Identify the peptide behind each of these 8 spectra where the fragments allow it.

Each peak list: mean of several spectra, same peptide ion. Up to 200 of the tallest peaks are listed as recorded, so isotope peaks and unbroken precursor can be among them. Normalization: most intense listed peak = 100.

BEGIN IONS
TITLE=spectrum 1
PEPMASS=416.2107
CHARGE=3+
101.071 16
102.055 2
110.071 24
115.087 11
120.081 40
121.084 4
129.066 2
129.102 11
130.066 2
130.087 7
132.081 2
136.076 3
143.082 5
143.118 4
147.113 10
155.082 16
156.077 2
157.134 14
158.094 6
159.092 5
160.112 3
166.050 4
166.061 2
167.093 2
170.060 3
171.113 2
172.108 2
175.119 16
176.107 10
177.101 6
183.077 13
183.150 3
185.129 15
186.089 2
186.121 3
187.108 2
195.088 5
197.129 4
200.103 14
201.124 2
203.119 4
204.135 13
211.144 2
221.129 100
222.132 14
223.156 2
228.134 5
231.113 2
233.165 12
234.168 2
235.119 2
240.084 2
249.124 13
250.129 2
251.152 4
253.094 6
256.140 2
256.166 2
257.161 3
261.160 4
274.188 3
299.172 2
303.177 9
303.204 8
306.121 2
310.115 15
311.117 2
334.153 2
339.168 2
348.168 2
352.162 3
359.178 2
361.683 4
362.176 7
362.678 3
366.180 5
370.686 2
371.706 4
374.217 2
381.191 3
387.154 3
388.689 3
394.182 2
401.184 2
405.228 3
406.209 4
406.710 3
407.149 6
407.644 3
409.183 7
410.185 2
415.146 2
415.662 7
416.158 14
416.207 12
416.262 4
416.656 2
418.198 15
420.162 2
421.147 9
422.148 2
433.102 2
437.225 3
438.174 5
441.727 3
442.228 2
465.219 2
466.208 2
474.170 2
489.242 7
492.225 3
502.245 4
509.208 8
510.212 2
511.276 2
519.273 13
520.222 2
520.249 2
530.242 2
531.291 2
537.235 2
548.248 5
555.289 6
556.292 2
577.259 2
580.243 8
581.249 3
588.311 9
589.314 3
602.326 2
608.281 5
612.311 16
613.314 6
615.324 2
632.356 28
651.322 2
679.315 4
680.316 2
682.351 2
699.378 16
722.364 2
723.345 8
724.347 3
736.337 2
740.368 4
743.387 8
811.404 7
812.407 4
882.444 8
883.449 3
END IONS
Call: E(pyro)ADLHPLAGGER (confidence 0.99)
Peak labels:
102.055,Imm-E
110.071,Imm-H
155.082,a2
158.094,y1-NH3
175.119,y1
183.077,b2
370.686,b7-H2O^2
406.209,b8-H2O^2
406.710,b8-H2O^2 isotope
416.207,parent^3
489.242,y5
520.249,a5
530.242,b5-H2O
548.248,b5
602.326,y6
682.351,y7-NH3
699.378,y7
740.368,b7-H2O
811.404,b8-H2O
812.407,b8-H2O isotope

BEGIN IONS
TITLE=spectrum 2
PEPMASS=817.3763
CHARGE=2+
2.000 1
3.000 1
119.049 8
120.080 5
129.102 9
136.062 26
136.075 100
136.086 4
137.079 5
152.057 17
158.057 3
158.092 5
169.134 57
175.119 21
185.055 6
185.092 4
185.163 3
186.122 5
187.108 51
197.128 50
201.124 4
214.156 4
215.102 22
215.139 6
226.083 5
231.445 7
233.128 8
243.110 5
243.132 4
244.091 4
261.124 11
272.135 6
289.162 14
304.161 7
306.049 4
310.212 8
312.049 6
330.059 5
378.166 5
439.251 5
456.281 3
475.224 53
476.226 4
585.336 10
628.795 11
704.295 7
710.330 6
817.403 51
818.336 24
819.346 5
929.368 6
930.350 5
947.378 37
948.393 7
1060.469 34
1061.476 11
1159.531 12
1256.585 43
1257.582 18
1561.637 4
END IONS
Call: DVYPVIENNN(deam)GENR (confidence 0.95)
Peak labels:
136.075,Imm-Y
137.079,Imm-Y isotope
158.092,y1-NH3
169.134,internal PV-CO
175.119,y1
187.108,a2
197.128,internal PV
215.102,b2
215.139,internal IE-CO
226.083,internal EN-H2O
233.128,internal YP-CO
243.132,internal IE
244.091,internal EN
261.124,internal YP
272.135,y2-NH3
289.162,y2
310.212,internal PVI
378.166,b3
439.251,internal PVIE
475.224,b4
476.226,b4 isotope
628.795,y11^2
704.295,y6
710.330,y12^2
929.368,y8-H2O
930.350,y8-NH3
947.378,y8
948.393,y8 isotope
1060.469,y9
1061.476,y9 isotope
1159.531,b10
1256.585,y11
1257.582,y11 isotope

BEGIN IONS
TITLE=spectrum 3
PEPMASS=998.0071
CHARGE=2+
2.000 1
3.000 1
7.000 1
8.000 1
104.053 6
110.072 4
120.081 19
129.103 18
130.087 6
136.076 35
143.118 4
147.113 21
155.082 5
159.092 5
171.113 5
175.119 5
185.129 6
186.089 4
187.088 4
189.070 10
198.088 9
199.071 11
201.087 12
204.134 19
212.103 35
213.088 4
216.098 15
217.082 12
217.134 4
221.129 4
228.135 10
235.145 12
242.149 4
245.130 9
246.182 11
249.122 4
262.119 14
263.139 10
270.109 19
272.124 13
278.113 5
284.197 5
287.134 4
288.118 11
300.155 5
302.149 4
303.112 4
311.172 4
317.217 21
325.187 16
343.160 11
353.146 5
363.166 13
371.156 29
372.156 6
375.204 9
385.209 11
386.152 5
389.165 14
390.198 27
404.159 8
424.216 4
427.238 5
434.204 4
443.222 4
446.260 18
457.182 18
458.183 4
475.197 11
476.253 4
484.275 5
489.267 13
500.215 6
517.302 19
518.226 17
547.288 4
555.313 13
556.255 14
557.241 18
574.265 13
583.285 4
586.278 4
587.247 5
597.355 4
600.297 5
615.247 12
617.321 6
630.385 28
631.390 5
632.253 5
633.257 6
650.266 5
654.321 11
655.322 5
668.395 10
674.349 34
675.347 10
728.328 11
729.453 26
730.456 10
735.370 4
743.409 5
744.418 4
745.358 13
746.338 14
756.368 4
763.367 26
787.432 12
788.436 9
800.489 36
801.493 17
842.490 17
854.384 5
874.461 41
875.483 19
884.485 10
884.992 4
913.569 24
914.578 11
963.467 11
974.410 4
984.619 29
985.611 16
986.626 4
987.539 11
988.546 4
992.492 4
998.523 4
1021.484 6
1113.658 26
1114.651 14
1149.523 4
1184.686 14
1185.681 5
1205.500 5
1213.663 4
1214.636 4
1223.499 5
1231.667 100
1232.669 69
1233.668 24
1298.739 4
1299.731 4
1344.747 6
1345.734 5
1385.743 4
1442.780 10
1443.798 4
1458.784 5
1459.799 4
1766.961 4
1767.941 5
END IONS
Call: DTATFN(deam)LPFISLGQVGEGK (confidence 0.99)
Peak labels:
120.081,Imm-F
129.103,y1-H2O
130.087,y1-NH3
147.113,y1
199.071,b2-H2O
204.134,y2
217.082,b2
270.109,b3-H2O
288.118,b3
343.160,internal VGEG
371.156,b4-H2O
372.156,b4-H2O isotope
389.165,b4
390.198,y4
489.267,y5
518.226,b5-H2O
600.297,y6-NH3
617.321,y6
633.257,b6-H2O
674.349,y7
675.347,y7 isotope
746.338,b7-H2O
787.432,y8
788.436,y8 isotope
874.461,y9
987.539,y10
988.546,y10 isotope
1213.663,y12-H2O
1214.636,y12-NH3
1231.667,y12
1232.669,y12 isotope
1233.668,y12 2nd isotope
1344.747,y13
1345.734,y13 isotope

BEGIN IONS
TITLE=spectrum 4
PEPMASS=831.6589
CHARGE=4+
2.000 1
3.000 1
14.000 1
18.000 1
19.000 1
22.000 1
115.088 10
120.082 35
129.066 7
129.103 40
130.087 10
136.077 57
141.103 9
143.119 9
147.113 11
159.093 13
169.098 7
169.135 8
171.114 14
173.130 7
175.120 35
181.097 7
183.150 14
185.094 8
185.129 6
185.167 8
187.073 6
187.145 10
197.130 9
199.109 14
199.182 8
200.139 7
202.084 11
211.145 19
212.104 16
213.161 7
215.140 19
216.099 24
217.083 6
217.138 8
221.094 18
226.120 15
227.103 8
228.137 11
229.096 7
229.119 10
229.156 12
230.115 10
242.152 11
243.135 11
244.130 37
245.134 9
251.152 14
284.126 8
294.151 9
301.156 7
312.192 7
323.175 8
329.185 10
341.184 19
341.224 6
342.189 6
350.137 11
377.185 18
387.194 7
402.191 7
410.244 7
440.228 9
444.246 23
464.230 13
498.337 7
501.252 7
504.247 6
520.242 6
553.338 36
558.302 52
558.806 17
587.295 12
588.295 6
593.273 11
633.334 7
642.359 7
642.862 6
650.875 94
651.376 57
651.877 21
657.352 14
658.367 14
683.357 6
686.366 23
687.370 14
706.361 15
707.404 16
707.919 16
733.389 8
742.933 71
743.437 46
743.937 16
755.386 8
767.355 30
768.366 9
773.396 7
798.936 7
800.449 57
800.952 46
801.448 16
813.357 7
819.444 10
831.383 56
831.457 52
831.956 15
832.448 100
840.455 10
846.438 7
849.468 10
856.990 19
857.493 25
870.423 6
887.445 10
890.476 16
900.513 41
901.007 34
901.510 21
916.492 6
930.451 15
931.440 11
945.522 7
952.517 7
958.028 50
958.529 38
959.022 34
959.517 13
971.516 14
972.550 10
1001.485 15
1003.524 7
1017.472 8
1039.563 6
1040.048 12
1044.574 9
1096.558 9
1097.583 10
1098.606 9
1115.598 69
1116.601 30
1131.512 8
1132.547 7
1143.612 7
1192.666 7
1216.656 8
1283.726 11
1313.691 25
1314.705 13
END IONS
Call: EDPRDAFVSNN(deam)YDSLDALPAGSIVGTSSLRR (confidence 0.55); or EDPRDAFVSN(deam)NYDSLDALPAGSIVGTSSLRR (confidence 0.30)
Positional isomers that this scan does not fully resolve.
Peak labels under the best match:
120.082,Imm-F
136.077,Imm-Y
175.120,y1
216.099,internal AGS
217.083,a2
226.120,internal PAG
301.156,internal VSN
329.185,internal AGSI
387.194,internal SLDA
440.228,internal PRDA
587.295,internal PRDAF
588.295,internal PRDAF isotope
642.359,y13-NH3^2
642.862,y13-NH3^2 isotope
650.875,y13^2
651.376,y13^2 isotope
651.877,y13^2 2nd isotope
686.366,internal PRDAFV
687.370,internal PRDAFV isotope
707.404,y14^2
742.933,y15^2
743.437,y15^2 isotope
743.937,y15^2 2nd isotope
800.449,y16^2
800.952,y16^2 isotope
801.448,y16^2 2nd isotope
813.357,b7-H2O
856.990,y17^2
857.493,y8-H2O
900.513,y18^2
901.007,y18^2 isotope
901.510,y18^2 2nd isotope
930.451,b8
931.440,b8 isotope
958.028,y19^2
958.529,y19^2 isotope
959.022,y19^2 2nd isotope
959.517,y19^2 3rd isotope
1017.472,b9
1039.563,y20^2
1040.048,y20^2 isotope
1131.512,b10
1283.726,y13-NH3

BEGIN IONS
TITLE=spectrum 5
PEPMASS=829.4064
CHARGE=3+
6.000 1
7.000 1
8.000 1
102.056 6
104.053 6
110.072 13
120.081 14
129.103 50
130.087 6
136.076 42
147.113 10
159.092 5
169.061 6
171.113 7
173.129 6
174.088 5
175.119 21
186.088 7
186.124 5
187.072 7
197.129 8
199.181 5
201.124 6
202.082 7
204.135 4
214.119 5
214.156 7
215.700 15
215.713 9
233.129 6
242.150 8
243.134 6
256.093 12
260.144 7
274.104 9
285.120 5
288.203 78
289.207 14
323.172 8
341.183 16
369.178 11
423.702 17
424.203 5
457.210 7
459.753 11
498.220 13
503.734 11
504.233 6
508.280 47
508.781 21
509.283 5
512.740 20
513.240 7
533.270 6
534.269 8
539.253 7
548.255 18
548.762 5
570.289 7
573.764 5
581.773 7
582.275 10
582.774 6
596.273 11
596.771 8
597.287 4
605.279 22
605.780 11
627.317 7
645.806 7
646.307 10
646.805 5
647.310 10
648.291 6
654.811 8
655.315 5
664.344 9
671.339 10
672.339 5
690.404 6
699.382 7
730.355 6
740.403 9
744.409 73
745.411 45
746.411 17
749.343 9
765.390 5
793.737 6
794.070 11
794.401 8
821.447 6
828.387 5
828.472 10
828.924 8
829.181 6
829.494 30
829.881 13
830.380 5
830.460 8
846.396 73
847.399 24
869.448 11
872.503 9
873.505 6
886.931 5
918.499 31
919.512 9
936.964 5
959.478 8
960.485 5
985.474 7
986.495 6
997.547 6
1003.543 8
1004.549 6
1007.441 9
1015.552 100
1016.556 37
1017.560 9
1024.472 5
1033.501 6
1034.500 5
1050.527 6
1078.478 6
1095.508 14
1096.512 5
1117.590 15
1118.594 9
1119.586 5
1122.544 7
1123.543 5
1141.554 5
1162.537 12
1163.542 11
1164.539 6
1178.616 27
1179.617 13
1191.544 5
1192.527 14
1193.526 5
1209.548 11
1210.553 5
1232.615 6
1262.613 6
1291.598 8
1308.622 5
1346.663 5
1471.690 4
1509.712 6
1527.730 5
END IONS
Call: EGSIEVVALDHDVYIPTDNNTGK (confidence 0.99)
Peak labels:
102.056,a1
110.072,Imm-H
129.103,y1-H2O
130.087,y1-NH3
136.076,Imm-Y
147.113,y1
169.061,b2-H2O
186.124,y2-H2O
187.072,b2
204.135,y2
256.093,b3-H2O
274.104,b3
369.178,b4-H2O
423.702,y8^2
424.203,y8^2 isotope
498.220,b5-H2O
533.270,y5
597.287,b6-H2O
648.291,y6
749.343,y7
846.396,y8
847.399,y8 isotope
869.448,b16^2
886.931,y16^2
959.478,y9
960.485,y9 isotope
1050.527,y19^2
1122.544,y10
1123.543,y10 isotope
1346.663,b13-H2O
1509.712,b14-H2O
1527.730,b14
Probable second peptide in the scan: QLGHEVTGSDANVYPPMSTLLEK [z=3] - b2 242.150, b6 664.344, y6 690.404, b7 765.390, y7 821.447, y8 918.499, y9 1015.552, b10 1024.472, b11 1095.508, y10 1178.616, b12 1209.548, b13 1308.622, b14 1471.690

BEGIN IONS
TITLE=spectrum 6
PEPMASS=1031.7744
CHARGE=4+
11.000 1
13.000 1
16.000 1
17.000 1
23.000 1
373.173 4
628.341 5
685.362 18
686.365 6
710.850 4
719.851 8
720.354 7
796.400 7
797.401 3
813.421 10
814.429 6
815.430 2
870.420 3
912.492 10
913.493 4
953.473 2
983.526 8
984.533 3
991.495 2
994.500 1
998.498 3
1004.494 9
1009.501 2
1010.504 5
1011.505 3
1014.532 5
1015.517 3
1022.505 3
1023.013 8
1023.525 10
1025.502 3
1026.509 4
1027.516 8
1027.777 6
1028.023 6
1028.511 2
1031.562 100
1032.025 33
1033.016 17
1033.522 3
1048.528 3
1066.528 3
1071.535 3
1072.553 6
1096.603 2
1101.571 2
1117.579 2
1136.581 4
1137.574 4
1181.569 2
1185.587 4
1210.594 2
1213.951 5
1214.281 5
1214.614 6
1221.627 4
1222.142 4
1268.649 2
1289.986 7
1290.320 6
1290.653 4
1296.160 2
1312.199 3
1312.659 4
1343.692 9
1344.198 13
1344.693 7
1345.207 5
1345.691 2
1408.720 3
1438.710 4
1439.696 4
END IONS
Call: EKDLSWITQHAEPFGIEITVRDDLSM(ox)IAVQGPNAQAK (confidence 0.90)
Peak labels:
373.173,b3
628.341,y6
685.362,y7
686.365,y7 isotope
710.850,b12-H2O^2
719.851,b12^2
720.354,b12^2 isotope
796.400,y8-NH3
797.401,y8-NH3 isotope
813.421,y8
814.429,y8 isotope
815.430,y8 2nd isotope
870.420,b15^2
912.492,y9
913.493,y9 isotope
983.526,y10
984.533,y10 isotope
991.495,b17^2
1015.517,y19^2
1027.516,parent-NH3^4
1027.777,parent-NH3^4 isotope
1028.023,parent-NH3^4 2nd isotope
1071.535,b28^3
1096.603,y11
1136.581,y21^2
1221.627,y23^2
1222.142,y23^2 isotope
1312.659,y13-H2O
1343.692,y25^2
1344.198,y25^2 isotope
1344.693,y25^2 2nd isotope
1345.207,y25^2 3rd isotope
1438.710,b12
1439.696,b12 isotope

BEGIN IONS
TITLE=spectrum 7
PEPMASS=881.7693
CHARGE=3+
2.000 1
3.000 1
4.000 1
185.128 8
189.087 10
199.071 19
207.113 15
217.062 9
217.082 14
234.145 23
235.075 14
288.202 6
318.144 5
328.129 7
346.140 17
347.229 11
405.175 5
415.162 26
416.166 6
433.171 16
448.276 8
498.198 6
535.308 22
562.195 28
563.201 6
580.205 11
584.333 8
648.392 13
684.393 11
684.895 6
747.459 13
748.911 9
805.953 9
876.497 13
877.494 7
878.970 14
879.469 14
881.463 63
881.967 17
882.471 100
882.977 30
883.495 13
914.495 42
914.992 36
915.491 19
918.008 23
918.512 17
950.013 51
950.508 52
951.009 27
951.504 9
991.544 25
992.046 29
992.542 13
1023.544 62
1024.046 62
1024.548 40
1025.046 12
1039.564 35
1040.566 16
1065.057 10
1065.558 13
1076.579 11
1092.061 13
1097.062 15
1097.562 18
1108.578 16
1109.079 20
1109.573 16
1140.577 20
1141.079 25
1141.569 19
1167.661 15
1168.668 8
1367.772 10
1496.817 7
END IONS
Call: ESFSM(ox)FAAM(ox)LESLKYEVISTLSK (confidence 0.99)
Peak labels:
189.087,a2
199.071,b2-H2O
217.062,internal SM(ox)-H2O
217.082,b2
234.145,y2
235.075,internal SM(ox)
346.140,b3-H2O
347.229,y3
433.171,b4-H2O
448.276,y4
535.308,y5
580.205,b5-H2O
584.333,y10^2
648.392,y6
684.393,y12^2
684.895,y12^2 isotope
747.459,y7
748.911,y13^2
876.497,y8
877.494,y8 isotope
878.970,y15^2
879.469,y15^2 isotope
914.495,y16^2
914.992,y16^2 isotope
915.491,y16^2 2nd isotope
918.008,y17-CH4SO^2
918.512,y17-CH4SO^2 isotope
950.013,y17^2
950.508,y17^2 isotope
951.009,y17^2 2nd isotope
951.504,y17^2 3rd isotope
991.544,y18-CH4SO^2
992.046,y18-CH4SO^2 isotope
992.542,y18-CH4SO^2 2nd isotope
1023.544,y18^2
1024.046,y18^2 isotope
1024.548,y18^2 2nd isotope
1025.046,y18^2 3rd isotope
1039.564,y9
1040.566,y9 isotope
1065.057,y19-CH4SO^2
1065.558,y19-CH4SO^2 isotope
1097.062,y19^2
1097.562,y19^2 isotope
1108.578,y20-CH4SO^2
1109.079,y20-CH4SO^2 isotope
1109.573,y20-CH4SO^2 2nd isotope
1140.577,y20^2
1141.079,y20^2 isotope
1141.569,y20^2 2nd isotope
1167.661,y10
1168.668,y10 isotope
1367.772,y12
1496.817,y13

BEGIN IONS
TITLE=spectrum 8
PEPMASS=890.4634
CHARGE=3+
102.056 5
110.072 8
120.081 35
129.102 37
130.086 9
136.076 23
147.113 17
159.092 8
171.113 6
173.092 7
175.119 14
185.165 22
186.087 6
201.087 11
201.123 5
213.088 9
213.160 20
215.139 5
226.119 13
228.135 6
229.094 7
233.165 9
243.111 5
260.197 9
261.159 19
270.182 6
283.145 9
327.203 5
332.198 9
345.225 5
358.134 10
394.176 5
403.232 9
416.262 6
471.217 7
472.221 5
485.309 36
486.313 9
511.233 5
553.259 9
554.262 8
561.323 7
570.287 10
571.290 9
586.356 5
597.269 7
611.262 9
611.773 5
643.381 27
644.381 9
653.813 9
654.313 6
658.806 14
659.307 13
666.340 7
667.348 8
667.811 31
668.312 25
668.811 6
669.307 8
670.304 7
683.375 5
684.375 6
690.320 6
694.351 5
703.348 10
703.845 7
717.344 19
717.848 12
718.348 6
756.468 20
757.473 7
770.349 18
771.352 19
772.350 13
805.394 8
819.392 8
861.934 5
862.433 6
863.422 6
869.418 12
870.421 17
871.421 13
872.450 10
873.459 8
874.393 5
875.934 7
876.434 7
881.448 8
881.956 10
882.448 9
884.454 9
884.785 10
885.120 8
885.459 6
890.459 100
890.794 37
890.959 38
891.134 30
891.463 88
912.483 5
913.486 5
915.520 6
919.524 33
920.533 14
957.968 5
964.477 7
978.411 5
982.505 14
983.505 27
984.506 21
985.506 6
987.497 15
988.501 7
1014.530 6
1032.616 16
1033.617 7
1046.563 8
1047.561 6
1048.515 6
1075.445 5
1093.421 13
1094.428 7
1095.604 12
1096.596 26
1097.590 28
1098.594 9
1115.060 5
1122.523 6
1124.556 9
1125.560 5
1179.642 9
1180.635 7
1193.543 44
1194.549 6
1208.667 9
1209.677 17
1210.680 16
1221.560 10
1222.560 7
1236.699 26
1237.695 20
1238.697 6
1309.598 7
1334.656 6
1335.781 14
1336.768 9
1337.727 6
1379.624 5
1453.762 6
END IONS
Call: EAFGC(cam)REQDKIVGFLYLGTPQLK (confidence 0.99)
Peak labels:
102.056,a1
120.081,Imm-F
129.102,y1-H2O
130.086,y1-NH3
136.076,Imm-Y
147.113,y1
173.092,a2
201.087,b2
260.197,y2
270.182,internal IVG
485.309,y4
486.313,y4 isotope
586.356,y5
611.262,b10^2
611.773,b10^2 isotope
643.381,y6
644.381,y6 isotope
658.806,b11-H2O^2
659.307,b11-H2O^2 isotope
667.811,b11^2
668.312,b11^2 isotope
668.811,b11^2 2nd isotope
669.307,b11^2 3rd isotope
717.344,b12^2
717.848,b12^2 isotope
718.348,b12^2 2nd isotope
756.468,y7
757.473,y7 isotope
819.392,b14^2
875.934,b15^2
876.434,b15^2 isotope
884.454,parent-H2O^3
884.785,parent-H2O^3 isotope
885.120,parent-H2O^3 2nd isotope
885.459,parent-H2O^3 3rd isotope
890.459,parent^3
890.794,parent^3 isotope
891.134,parent^3 2nd isotope
891.463,parent^3 3rd isotope
919.524,y8
920.533,y8 isotope
978.411,b8
1032.616,y9
1033.617,y9 isotope
1236.699,y11
1237.695,y11 isotope
1238.697,y11 2nd isotope
1335.781,y12
1336.768,y12 isotope

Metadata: Organism(s): Escherichia coli. Fragmentation by HCD.